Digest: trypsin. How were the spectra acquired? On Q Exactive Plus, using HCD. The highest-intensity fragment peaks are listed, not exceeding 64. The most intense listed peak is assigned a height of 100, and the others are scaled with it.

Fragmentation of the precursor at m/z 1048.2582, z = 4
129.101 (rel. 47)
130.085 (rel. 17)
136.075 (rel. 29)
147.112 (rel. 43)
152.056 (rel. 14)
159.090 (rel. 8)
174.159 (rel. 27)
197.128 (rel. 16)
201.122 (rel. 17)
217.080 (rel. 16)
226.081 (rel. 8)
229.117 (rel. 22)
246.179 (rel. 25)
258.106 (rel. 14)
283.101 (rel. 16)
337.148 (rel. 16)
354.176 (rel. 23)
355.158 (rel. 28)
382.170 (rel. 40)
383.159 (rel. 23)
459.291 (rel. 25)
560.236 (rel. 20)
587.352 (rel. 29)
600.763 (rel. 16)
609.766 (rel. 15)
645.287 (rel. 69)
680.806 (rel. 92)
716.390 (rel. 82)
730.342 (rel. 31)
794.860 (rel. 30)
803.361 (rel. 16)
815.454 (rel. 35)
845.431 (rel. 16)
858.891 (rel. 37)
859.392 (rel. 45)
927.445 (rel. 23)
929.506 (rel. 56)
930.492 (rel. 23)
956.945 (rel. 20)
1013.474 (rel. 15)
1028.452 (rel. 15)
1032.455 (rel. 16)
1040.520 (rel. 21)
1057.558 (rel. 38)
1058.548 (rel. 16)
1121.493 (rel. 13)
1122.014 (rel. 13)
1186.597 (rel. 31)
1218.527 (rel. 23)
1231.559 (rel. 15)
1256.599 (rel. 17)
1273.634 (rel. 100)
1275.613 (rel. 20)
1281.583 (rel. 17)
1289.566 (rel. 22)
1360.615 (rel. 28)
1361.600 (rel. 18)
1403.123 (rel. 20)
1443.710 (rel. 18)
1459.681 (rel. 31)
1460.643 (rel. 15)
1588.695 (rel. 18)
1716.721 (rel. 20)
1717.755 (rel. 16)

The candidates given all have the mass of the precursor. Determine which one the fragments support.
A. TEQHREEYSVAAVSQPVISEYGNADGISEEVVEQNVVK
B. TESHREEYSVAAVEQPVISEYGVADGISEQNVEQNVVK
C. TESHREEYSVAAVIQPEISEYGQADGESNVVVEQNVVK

B = TESHREEYSVAAVEQPVISEYGVADGISEQNVEQNVVK. The number of matched b and y ions is 6 for A, 24 for B and 16 for C.

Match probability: 0.99
Fragment assignments: 129.101 is y1-H2O, 130.085 is y1-NH3, 136.075 is imm. Y, 147.112 is y1, 197.128 is int. PV, 201.122 is int. IS, 217.080 is int. ES, 229.117 is int. VE, 246.179 is y2, 258.106 is int. EQ, 337.148 is int. EQP-H2O, 355.158 is int. EQP, 459.291 is y4, 560.236 is b9++, 587.352 is y5, 600.763 is b10-H2O++, 609.766 is b10++, 645.287 is b11++, 680.806 is b12++, 716.390 is y6, 730.342 is b13++, 794.860 is b14++, 815.454 is y7, 858.891 is b15++, 859.392 is b15++ isotope, 929.506 is y8, 956.945 is b17++, 1040.520 is y9-NH3, 1057.558 is y9, 1186.597 is y10, 1218.527 is b10, 1231.559 is b22++, 1256.599 is y11-NH3, 1273.634 is y11, 1289.566 is b11, 1360.615 is b12, 1459.681 is b13, 1588.695 is b14